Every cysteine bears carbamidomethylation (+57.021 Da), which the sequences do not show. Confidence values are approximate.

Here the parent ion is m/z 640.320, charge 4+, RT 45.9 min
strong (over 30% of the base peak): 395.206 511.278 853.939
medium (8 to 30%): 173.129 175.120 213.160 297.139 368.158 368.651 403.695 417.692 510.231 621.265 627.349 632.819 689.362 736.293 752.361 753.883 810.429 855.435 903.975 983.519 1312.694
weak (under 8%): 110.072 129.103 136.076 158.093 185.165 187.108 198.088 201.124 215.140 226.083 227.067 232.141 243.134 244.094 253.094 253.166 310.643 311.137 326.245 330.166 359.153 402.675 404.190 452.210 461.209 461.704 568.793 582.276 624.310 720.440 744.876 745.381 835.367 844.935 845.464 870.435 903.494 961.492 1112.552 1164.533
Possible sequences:
1. QDKEHDVSLEIQDLRLEDYGR (confident)
Formula: C108H172N32O40
Calculated monoisotopic mass: 2557.2409 Da
Explained intensity: 74%
From protein: Hyaluronan and proteoglycan link protein 3 (HAPLN3, Q96S86)
Protein positions: 123-143
Observed mass: 2557.251 Da
Order not shown by the fragments: Q1-D2, K3-V7, L14-R15, L16-E17
Fragment assignments:
175.12  y1
232.14  y2
395.21  y3
510.23  y4
752.36  y6
511.28  y8++
568.79  y9++
632.82  y10++
689.36  y11++
753.88  y12++
810.43  y13++
853.94  y14++
244.09  b2
158.09  y1-NH3
624.31  y10-NH3++
744.88  y12-H2O++
844.94  y14-H2O++
226.08  b2-H2O
227.07  b2-NH3
621.27  b5-NH3
310.64  b5-H2O++
311.14  b5-NH3++
736.29  b6-NH3
368.16  b6-H2O++
368.65  b6-NH3++
835.37  b7-NH3
417.69  b7-H2O++
461.21  b8-H2O++
461.70  b8-NH3++
582.28  b10-H2O++
173.13  int. SL-CO
187.11  int. VS
201.12  int. SL
215.14  int. LE-CO
243.13  int. LE
253.09  int. HD
330.17  int. SLE
110.07  immonium H
136.08  immonium Y
745.38  y12-H2O++ 13C

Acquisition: The sample is from Homo sapiens. Digestion: trypsin. The peptide ions were fragmented by HCD.